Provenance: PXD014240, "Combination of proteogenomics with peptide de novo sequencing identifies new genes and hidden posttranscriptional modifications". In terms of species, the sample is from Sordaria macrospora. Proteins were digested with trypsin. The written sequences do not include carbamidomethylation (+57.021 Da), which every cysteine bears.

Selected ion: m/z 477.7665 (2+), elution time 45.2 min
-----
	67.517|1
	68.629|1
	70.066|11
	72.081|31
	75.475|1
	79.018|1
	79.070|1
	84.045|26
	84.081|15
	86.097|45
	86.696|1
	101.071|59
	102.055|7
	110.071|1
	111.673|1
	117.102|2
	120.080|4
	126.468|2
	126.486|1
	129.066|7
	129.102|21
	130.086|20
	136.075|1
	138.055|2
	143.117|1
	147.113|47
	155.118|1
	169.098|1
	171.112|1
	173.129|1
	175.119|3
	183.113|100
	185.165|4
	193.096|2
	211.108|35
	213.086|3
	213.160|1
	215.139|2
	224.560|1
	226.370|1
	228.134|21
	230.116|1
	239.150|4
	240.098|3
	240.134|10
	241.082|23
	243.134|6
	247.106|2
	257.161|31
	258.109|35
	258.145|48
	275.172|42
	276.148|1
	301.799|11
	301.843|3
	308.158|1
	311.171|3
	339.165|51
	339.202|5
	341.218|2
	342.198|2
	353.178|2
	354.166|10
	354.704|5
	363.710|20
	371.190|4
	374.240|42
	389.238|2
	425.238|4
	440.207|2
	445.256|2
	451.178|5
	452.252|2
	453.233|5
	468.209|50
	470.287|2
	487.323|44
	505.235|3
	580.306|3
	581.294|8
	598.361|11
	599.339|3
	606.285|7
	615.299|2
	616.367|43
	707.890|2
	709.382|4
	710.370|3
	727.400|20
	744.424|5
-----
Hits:
  (pyro)-QVQELVQK, probability 0.99
PTMs: cyclisation to pyroglutamate on the N-terminus | Precursor error: +0.3 ppm | Bonds covered: 6 of 7 | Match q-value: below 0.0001 | From protein: Complex 1 LYR protein domain-containing protein (SMACR_05450, A0A8S8ZMB1) | Organism: Sordaria macrospora
Assigned peaks: 72.081 imm V | 84.045 a1+ | 84.081 imm K-NH3 | 86.097 imm L/I | 101.071 imm Q | 102.055 imm E | 129.102 y1-H2O+ | 130.086 y1-NH3+ | 147.113 y1+ | 183.113 a2+ | 185.165 internal LV-CO | 193.096 b2-H2O+ | 211.108 b2+ | 213.160 internal LV | 215.139 internal EL-CO | 228.134 internal VQ | 240.098 internal QE-H2O | 243.134 internal EL | 257.161 y2-H2O+ | 258.109 internal QE | 258.145 y2-NH3+ | 275.172 y2+ | 311.171 a3+ | 339.165 b3+ | 341.218 internal LVQ | 363.710 y6-H2O++ | 371.190 internal QEL | 374.240 y3+ | 451.178 b4-NH3+ | 468.209 b4+ | 487.323 y4+ | 581.294 b5+ | 598.361 y5-H2O+ | 599.339 y5-NH3+ | 616.367 y5+ | 727.400 y6-NH3+ | 744.424 y6+